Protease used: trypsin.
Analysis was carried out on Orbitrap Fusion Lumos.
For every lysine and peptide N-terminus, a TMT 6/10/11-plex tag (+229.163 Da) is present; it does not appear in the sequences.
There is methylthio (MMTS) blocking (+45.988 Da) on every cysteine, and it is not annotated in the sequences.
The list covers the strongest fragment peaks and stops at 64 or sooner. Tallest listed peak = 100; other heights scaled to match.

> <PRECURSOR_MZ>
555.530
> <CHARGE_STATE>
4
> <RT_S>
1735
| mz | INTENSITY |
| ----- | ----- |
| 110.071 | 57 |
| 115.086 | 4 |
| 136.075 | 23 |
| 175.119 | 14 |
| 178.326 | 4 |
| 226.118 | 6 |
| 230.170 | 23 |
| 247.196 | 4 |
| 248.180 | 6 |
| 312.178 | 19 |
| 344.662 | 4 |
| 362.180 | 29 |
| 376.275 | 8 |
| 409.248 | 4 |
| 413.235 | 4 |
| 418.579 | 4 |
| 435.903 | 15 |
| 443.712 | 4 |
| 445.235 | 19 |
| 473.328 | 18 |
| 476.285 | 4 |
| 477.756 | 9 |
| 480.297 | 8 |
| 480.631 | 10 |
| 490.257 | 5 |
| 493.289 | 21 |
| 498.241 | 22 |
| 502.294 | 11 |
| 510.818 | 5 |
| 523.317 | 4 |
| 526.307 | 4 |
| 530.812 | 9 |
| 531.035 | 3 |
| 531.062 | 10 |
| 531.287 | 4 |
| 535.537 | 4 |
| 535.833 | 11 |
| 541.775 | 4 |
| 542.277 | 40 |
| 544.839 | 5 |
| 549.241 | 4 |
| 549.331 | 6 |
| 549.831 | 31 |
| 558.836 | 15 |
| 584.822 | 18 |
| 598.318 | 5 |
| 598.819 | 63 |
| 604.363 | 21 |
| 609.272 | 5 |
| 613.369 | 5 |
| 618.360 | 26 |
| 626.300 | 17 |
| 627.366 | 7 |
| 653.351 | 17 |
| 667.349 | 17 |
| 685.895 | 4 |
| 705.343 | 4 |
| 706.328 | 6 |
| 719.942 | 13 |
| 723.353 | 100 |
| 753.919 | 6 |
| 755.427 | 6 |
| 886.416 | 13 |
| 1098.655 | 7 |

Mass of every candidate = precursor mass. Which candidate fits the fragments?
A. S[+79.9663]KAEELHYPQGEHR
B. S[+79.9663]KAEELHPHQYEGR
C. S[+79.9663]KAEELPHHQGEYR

A
The counts of b and y ions that match are 14 for A, 9 for B and 5 for C.

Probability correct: 0.99
Fragment assignments:
ion	m/z
immonium H	110.07
immonium Y	136.08
y1	175.12
int(PQ)	226.12
cleaved tag	230.17
y2	312.18
y6²⁺	362.18
b3²⁺	413.24
y7²⁺	443.71
b7³⁺	445.24
b4²⁺	477.76
b5-H3PO4²⁺	493.29
y4	498.24
prec-H3PO4⁴⁺	531.04
prec-H3PO4⁴⁺ iso1	531.29
b5²⁺	542.28
int(PQGEH)	549.24
b6-H3PO4²⁺	549.83
b6²⁺	598.82
y5-NH3	609.27
b7-H3PO4²⁺	618.36
y5	626.30
b7²⁺	667.35
y6-H2O	705.34
y6-NH3	706.33
y6	723.35
y7	886.42
b6-H3PO4	1098.66